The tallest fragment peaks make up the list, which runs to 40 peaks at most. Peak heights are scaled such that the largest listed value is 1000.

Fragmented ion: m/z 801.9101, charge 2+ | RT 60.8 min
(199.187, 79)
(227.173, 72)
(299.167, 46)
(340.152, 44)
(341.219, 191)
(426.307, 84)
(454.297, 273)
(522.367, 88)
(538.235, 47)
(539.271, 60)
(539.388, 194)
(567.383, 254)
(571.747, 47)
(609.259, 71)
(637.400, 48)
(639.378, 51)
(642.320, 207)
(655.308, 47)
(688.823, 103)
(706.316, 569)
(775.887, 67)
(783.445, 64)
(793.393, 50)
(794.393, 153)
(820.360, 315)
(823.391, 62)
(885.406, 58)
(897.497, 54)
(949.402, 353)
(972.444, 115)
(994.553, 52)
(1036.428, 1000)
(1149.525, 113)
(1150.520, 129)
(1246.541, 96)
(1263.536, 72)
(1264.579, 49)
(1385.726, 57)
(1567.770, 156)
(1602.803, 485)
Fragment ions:
538.24	y4
609.26	y5
706.32	y6
820.36	y7
949.40	y8
1036.43	y9
1149.53	y10
1263.54	y11
688.82	y12^2
227.17	b2
454.30	b4
567.38	b5
783.45	b7
897.50	b8
994.55	b9
642.32	y6-CH4SO
885.41	y8-CH4SO
1246.54	y11-NH3
637.40	b6-NH3
426.31	a4
539.39	a5
793.39	prec-NH3^2
1602.80	prec
341.22	int(LLN)
1150.52	y10+i
Putative IDs:
  LLLNLSENPAM(ox)TDR (0.99)
Modifications: oxidation on M11
Formula: C67H115N19O24S
Calculated monoisotopic mass: 1601.8083 Da
Mass error: -1.7 ppm
Intensity explained: 82%
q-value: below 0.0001
Source protein: Armadillo repeat containing 10 (ARMC10, A0ABI0NM64)
Protein positions: 206-219
Neutral mass: 1601.806 Da
Residues whose order the peaks leave open: M11-R14

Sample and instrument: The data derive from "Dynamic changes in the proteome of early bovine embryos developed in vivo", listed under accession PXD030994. The origin of the sample is Bos taurus. Digestion of the proteins employed trypsin. The peptides were measured on timsTOF Pro.